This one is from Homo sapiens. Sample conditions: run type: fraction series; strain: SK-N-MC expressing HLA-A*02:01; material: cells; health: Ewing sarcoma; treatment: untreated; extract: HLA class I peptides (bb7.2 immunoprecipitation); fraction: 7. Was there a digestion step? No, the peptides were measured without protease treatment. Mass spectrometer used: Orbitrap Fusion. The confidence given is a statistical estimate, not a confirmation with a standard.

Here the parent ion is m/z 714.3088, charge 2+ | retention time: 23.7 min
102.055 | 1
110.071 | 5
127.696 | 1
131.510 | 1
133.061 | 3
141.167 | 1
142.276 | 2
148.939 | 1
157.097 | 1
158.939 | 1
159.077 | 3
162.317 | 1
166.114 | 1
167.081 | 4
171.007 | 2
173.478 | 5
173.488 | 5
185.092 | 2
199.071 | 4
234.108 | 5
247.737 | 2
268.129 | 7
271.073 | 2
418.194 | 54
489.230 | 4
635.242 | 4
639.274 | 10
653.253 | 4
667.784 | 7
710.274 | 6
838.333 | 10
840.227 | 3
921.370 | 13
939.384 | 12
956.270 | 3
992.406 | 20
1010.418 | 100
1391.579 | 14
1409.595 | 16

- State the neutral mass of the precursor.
  1426.603 Da = 2 × (m/z − 1.00728).

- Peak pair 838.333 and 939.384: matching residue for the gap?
  The gap comes to 101.051. The residue that fits is threonine (T), residue mass 101.048.

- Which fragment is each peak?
  133.061: y2
234.108: y3
418.194: y5
489.230: y6
199.071: b2
653.253: b6
710.274: b7
838.333: b8
939.384: b9
1010.418: b10
635.242: b6-H2O
921.370: b9-H2O
992.406: b10-H2O
639.274: b13-H2O++
667.784: b14-H2O++
157.097: internal PS-CO
159.077: internal TG
167.081: internal PS-H2O
185.092: internal PS
102.055: imm. E
110.071: imm. H

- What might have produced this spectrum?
  [Gln->pyro-Glu]-QSESTHGQTAPSTGG [almost certain, 99%]

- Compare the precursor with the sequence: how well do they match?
  A theoretical m/z of 714.3053 puts the error at +4.9 ppm.

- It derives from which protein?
  Filaggrin (FLG, P20930), residues 1450 to 1464.

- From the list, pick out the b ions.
  b2, b6, b7, b8, b9 and b10.

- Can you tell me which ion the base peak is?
  At m/z 1010.418 the ion is b10, which denotes the first 10 residues (QSESTHGQTA), charge 1+.